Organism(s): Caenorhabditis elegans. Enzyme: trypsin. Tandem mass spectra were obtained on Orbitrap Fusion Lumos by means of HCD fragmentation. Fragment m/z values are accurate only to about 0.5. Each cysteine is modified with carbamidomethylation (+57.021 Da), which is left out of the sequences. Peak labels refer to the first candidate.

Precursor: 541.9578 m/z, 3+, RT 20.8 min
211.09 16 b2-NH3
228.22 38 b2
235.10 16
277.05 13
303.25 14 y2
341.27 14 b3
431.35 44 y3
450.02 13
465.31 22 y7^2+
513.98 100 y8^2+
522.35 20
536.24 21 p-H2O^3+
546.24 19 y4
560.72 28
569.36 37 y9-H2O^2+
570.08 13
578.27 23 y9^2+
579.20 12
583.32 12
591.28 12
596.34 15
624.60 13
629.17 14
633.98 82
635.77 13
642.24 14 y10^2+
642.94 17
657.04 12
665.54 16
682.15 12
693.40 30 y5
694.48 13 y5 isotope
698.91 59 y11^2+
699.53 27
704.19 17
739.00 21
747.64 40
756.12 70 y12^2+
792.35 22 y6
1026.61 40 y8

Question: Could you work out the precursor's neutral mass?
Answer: 1622.852 Da, obtained as 3 × (m/z − 1.00728).

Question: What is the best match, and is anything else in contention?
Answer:
  LNLQEPHVFDQRK: 0.99

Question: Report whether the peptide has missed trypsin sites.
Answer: missed=1; after R12.

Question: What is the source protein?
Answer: Cytochrome b-c1 complex subunit 7 (CELE_T02H6.11, Q9N5E4), residues 58 to 70.